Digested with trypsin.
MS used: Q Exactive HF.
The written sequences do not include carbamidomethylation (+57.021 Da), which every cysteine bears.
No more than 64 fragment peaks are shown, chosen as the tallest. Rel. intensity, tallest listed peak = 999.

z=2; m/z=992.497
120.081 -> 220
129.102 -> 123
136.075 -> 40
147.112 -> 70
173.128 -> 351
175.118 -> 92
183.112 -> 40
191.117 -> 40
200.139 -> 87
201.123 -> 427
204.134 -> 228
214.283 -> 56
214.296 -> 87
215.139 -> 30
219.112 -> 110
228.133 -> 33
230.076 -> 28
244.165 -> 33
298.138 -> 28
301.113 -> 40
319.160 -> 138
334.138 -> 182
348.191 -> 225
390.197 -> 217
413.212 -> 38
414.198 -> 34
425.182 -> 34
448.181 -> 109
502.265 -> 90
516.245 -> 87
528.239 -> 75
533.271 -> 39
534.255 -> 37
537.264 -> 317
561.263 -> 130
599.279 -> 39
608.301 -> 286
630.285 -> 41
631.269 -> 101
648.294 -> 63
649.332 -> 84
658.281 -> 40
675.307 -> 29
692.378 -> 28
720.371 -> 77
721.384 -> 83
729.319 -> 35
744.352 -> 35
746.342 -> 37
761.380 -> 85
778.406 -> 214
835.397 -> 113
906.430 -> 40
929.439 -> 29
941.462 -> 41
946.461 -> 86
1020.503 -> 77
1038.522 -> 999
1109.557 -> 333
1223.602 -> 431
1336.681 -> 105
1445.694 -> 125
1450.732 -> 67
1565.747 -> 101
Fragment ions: 147.112 [y1 +K], 204.134 [y2 +G], 319.160 [y3 +N(+0.98)], 390.197 [y4 +A], 537.264 [y5 +F], 608.301 [y6 +A], 721.384 [y7 +L], 778.406 [y8 +G], 941.462 [y9 +Y], 1038.522 [y10 +P], 1109.557 [y11 +A], 1223.602 [y12 +N], 1336.681 [y13 +L], 1450.732 [y14 +N], 1565.747 [y15 +D], 201.123 [b2 +TV], 348.191 [b3 +F], 534.255 [b5 +AD], 648.294 [b6 +N], 761.380 [b7 +L], 946.461 [b9 +NA], 129.102 [y1-H2O], 183.112 [b2-H2O], 516.245 [b5-H2O], 630.285 [b6-H2O], 631.269 [b6-NH3], 744.352 [b7-NH3], 929.439 [b9-NH3], 173.128 [a2], 191.117 [internal FA-CO], 200.139 [internal NL-CO], 219.112 [internal FA], 228.133 [internal NL], 230.076 [internal DN], 301.113 [internal ADN], 334.138 [internal FAD], 413.212 [internal NLNA], 414.198 [internal ADNL], 448.181 [internal FADN], 502.265 [internal PYGLA], 649.332 [internal PYGLAF], 120.081 [imm F], 136.075 [imm Y]
Suggested sequence: TVFADNLNAPYGLAFAN(+0.98)GK [secure, 99%]
Chemical formula: C91H134N22O28; Calculated monoisotopic mass: 1982.9738 Da; Intensity explained: 84%; Backbone bonds with an ion: 17 of 18